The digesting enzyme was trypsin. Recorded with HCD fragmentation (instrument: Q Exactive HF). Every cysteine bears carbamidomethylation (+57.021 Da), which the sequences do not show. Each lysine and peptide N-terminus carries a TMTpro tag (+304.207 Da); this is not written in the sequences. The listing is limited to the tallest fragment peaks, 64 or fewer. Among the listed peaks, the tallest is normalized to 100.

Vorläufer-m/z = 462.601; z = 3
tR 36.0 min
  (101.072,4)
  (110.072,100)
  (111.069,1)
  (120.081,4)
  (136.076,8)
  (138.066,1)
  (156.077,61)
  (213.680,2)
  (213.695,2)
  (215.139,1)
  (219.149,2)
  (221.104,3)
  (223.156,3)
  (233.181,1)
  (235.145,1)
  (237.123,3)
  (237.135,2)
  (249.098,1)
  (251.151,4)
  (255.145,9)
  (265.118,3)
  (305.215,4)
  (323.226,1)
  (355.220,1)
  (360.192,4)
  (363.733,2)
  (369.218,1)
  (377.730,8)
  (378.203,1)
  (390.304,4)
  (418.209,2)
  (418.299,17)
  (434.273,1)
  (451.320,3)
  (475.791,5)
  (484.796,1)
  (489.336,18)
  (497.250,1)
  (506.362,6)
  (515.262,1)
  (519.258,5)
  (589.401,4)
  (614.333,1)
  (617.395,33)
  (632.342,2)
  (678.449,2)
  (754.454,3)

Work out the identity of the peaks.
- 156.077: y1 +H
- 255.145: y2 +V
- 418.209: y3 +Y
- 519.258: y4 +T
- 632.342: y5 +I
- 418.299: b1 +L
- 489.336: b2 +A
- 617.395: b3 +Q
- 754.454: b4 +H
- 377.730: b4++
- 434.273: b5++ +I
- 484.796: b6++ +T
- 138.066: y1-H2O
- 237.135: y2-H2O
- 614.333: y5-H2O
- 369.218: b4-NH3++
- 475.791: b6-H2O++
- 390.304: a1
- 589.401: a3
- 215.139: int(IT)
- 223.156: int(HI-CO)
- 237.123: int(TY-CO)
- 251.151: int(HI)
- 265.118: int(TY)
- 360.192: int(ITY-H2O)
- 378.203: int(ITY)
- 515.262: int(HITY)
- 101.072: immonium Q
- 110.072: immonium H
- 136.076: immonium Y
- 305.215: whole tag

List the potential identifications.
LAQHITYVH
Reliability: almost certain

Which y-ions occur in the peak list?
y1, y2, y3, y4 and y5.

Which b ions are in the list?
b1, b2, b3, b4, b5 and b6.